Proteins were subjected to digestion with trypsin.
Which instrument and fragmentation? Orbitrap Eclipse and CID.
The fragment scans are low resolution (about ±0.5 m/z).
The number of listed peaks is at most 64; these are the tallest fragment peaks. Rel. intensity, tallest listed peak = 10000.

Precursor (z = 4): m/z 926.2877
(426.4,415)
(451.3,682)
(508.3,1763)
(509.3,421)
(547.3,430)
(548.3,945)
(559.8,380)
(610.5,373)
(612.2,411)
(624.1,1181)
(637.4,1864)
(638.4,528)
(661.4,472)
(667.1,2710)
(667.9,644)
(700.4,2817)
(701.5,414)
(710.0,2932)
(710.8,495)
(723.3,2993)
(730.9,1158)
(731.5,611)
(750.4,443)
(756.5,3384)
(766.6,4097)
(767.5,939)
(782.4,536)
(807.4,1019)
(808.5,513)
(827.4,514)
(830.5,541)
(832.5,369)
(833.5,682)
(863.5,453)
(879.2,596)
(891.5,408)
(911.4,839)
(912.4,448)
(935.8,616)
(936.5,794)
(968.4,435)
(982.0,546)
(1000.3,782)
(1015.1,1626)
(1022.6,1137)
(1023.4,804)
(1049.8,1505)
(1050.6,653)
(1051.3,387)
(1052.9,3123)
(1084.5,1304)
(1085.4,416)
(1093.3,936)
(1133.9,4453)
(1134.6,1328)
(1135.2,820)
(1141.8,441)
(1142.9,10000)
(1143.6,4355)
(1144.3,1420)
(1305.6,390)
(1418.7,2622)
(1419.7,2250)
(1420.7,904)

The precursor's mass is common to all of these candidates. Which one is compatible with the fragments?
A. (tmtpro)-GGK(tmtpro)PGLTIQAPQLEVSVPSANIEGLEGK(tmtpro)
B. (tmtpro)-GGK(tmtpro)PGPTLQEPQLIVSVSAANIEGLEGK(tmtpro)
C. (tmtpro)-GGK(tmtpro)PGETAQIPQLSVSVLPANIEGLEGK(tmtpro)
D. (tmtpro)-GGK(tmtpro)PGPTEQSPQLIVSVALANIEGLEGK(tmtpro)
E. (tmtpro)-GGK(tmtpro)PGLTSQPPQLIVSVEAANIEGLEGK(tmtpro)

Answer: A

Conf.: very strong, 99%
Ions assigned: 451.3 -> y1 | 508.3 -> y2 | 637.4 -> y3 | 750.4 -> y4 | 807.4 -> y5 | 936.5 -> y6 | 661.4 -> y10²⁺ | 1418.7 -> y11 | 710.0 -> y11²⁺ | 426.4 -> b3²⁺ | 559.8 -> b6²⁺ | 610.5 -> b7²⁺ | 667.1 -> b8²⁺ | 730.9 -> b9²⁺ | 766.6 -> b10²⁺ | 879.2 -> b12²⁺ | 1000.3 -> b14²⁺ | 1049.8 -> b15²⁺ | 1093.3 -> b16²⁺ | 1142.9 -> b17²⁺ | 833.5 -> b3-H2O | 1133.9 -> b17-H2O²⁺ | 509.3 -> y2 iso1 | 638.4 -> y3 iso1 | 808.5 -> y5 iso1 | 1419.7 -> y11 iso1